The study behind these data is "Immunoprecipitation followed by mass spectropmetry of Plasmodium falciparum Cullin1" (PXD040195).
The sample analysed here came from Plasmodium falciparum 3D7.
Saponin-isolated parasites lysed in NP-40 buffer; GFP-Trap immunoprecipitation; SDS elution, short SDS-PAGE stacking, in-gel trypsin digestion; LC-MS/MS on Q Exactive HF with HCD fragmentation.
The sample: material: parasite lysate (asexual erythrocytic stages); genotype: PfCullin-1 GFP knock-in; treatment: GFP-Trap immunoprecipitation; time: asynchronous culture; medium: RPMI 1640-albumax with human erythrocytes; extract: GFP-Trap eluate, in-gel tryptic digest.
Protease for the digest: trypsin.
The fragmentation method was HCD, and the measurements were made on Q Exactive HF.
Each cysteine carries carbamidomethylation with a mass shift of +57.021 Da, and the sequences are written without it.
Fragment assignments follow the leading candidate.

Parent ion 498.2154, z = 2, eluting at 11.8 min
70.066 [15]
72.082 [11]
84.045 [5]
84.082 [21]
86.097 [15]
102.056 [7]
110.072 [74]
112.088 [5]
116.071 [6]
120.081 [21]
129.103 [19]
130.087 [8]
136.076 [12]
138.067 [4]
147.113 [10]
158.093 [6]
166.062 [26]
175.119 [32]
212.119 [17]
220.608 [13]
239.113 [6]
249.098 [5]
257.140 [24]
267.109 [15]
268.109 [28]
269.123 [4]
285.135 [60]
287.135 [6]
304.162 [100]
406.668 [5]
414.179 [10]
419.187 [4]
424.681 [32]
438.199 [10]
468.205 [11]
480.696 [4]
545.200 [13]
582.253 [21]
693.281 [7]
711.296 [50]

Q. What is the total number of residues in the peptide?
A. It has 7 residues.

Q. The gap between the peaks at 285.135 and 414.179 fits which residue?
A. The spacing comes out at 129.044. That corresponds to glutamate (E), residue mass 129.043.

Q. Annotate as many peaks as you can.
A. 84.045: imm. E-H2O, 102.056: imm. E, 110.072: imm. H, 112.088: imm. R-NH3, 120.081: imm. F, 136.076: imm. Y, 158.093: y1-NH3, 175.119: y1, 239.113: int(HE-CO), 249.098: int(HE-H2O), 257.140: a2, 267.109: int(HE), 285.135: b2, 287.135: y2-NH3, 304.162: y2, 414.179: b3, 419.187: y3, 424.681: y6^2, 545.200: int(HEYD), 582.253: y4, 693.281: y5-H2O, 711.296: y5

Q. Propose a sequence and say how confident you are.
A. FHEYDER
Conf.: secure, 99%

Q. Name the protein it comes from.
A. Rifin (PF3D7_0400700, Q8I216), residues 73 to 79 (shared; other genes: 35).

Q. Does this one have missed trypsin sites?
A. Missed cleavages: none.